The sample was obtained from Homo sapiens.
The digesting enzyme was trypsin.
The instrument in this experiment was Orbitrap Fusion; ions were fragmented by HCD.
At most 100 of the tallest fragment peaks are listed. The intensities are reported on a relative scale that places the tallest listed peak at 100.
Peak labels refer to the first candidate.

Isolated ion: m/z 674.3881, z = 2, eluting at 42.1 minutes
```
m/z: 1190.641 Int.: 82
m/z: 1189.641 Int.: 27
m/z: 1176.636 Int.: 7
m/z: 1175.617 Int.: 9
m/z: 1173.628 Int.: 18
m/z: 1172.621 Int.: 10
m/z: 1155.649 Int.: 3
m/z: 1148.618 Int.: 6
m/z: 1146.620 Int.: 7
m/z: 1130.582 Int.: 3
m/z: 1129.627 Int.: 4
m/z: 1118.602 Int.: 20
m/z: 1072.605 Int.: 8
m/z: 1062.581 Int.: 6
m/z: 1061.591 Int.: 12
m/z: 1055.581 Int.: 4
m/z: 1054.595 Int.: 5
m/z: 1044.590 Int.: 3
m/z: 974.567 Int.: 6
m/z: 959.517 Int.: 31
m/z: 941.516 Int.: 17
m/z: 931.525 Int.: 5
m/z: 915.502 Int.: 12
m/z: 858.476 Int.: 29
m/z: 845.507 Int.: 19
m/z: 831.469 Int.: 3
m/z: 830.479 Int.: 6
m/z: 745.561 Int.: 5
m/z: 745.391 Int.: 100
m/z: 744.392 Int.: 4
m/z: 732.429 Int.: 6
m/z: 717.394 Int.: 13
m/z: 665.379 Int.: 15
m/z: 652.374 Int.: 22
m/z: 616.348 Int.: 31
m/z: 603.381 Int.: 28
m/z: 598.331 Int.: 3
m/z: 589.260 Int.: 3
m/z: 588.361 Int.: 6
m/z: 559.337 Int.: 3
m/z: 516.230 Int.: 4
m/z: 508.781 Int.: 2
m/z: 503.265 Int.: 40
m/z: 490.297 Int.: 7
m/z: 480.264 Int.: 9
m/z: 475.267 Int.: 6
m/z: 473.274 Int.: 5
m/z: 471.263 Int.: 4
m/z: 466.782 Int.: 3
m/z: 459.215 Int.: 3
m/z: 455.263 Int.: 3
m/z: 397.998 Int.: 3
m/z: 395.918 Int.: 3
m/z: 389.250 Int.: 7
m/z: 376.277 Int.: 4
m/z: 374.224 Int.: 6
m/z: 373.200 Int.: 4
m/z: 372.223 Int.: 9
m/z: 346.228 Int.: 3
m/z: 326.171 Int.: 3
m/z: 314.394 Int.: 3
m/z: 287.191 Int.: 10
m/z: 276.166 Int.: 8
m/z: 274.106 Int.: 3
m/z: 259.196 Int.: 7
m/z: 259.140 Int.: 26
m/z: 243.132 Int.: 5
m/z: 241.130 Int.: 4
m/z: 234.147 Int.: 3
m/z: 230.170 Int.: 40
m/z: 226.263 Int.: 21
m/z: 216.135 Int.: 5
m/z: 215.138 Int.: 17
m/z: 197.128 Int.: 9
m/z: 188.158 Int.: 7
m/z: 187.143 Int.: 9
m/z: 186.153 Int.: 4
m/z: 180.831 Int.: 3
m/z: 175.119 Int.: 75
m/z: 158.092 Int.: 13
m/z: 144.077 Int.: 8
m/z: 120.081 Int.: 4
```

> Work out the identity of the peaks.
175.119 y1 +R; 276.166 y2 +T; 389.250 y3 +L; 490.297 y4 +T; 603.381 y5 +I; 732.429 y6 +E; 845.507 y7 +L; 1061.591 y9 +SE; 287.191 b1 +[TMT6plex]-G; 374.224 b2 +S; 503.265 b3 +E; 616.348 b4 +L; 745.391 b5 +E; 858.476 b6 +I; 959.517 b7 +T; 1072.605 b8 +L; 158.092 y1-NH3; 259.140 y2-NH3; 372.223 y3-NH3; 473.274 y4-NH3; 941.516 b7-H2O; 1054.595 b8-H2O; 1155.649 b9-H2O; 259.196 a1; 346.228 a2; 475.267 a3; 717.394 a5; 830.479 a6; 931.525 a7; 665.379 p-H2O^2; 187.143 IT-CO internal; 197.128 IT-H2O internal; 215.138 IT internal; 243.132 EL internal; 230.170 tag ion

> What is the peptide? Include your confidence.
[TMT6plex]-GSELEITLTR, 0.99

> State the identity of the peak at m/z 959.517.
m/z 959.517 represents b7, namely the first 7 residues (GSELEIT), charge 1+.

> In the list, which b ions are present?
b1, b2, b3, b4, b5, b6, b7 and b8.